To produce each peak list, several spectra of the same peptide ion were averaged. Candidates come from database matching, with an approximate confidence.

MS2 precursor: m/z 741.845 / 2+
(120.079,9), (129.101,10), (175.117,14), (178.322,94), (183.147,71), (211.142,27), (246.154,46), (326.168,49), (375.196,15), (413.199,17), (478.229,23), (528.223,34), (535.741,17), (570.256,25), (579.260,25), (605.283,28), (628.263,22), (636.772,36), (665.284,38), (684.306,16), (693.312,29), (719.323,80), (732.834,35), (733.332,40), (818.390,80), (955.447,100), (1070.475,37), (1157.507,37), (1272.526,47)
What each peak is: y1 +R (175.117); y2 +A (246.154); y3 +E (375.196); y5 +TE (605.283); y6 +N (719.323); y7 +V (818.390); y8 +H (955.447); y8^2 (478.229); y9 +N[Deamidated] (1070.475); y9^2 (535.741); y10 +S (1157.507); y10^2 (579.260); y11 +D (1272.526); y11^2 (636.772); y12^2 +L (693.312); b2 +PL (211.142); b3 +D (326.168); b4 +S (413.199); b5 +N[Deamidated] (528.223); b6 +H (665.284); y10-H2O^2 (570.256); y11-NH3^2 (628.263); y12-H2O^2 (684.306); a2 (183.147); p-H2O^2 (732.834); p-H2O^2 M+1 (733.332)
What it could be:
#1 PLDSN[Deamidated]HVNTEEAR	0.99
Chemical formula: C60H95N19O25 | Calculated monoisotopic mass: 1481.6747 Da | Explained intensity: 90%

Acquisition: The material is from Escherichia coli. Fragmentation method: HCD.